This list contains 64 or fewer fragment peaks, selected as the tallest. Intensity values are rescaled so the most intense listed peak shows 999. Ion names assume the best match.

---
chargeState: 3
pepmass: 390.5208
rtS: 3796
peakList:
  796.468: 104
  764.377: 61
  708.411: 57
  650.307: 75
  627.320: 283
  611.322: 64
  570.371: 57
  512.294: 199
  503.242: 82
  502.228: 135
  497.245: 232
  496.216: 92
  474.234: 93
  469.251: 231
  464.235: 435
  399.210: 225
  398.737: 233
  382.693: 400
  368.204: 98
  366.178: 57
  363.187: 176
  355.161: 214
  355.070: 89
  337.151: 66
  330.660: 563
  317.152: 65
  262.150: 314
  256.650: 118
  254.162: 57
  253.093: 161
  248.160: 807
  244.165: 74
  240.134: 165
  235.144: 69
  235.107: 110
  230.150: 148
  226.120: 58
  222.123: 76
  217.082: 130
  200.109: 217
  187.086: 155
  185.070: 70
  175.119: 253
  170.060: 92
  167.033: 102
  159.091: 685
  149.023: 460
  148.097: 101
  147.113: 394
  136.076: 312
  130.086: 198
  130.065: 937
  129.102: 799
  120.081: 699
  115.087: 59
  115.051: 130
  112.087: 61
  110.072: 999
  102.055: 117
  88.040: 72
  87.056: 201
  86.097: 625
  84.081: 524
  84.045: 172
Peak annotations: y1 +K (147.113) | y2 +T (248.160) | y3 +D (363.187) | y4 +T (464.235) | y1-H2O (129.102) | y1-NH3 (130.086) | b2-H2O (240.134) | b3-H2O (355.161) | b4-H2O (502.228) | a1 (102.055) | a2 (230.150) | immonium E-H2O (84.045) | immonium K-NH3 (84.081) | immonium D (88.040) | immonium F (120.081) | immonium W (159.091)
Likeliest peptide: EKDFWTDTK
Confidence: high, 99%
PTMs: none
Formula: C53H76N12O18
Precursor mass error: +0.4 ppm
Cleavages seen: 4 of 8
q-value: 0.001
Order taken from the database: E1-W5

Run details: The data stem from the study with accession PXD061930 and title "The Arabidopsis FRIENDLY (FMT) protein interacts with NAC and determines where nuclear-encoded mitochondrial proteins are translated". The sample under study is from Arabidopsis thaliana. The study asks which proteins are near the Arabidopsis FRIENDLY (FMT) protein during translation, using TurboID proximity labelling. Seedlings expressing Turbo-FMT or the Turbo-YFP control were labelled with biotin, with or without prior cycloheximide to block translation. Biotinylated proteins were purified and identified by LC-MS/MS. Proteins were digested with trypsin. The spectra were recorded on Q Exactive Plus.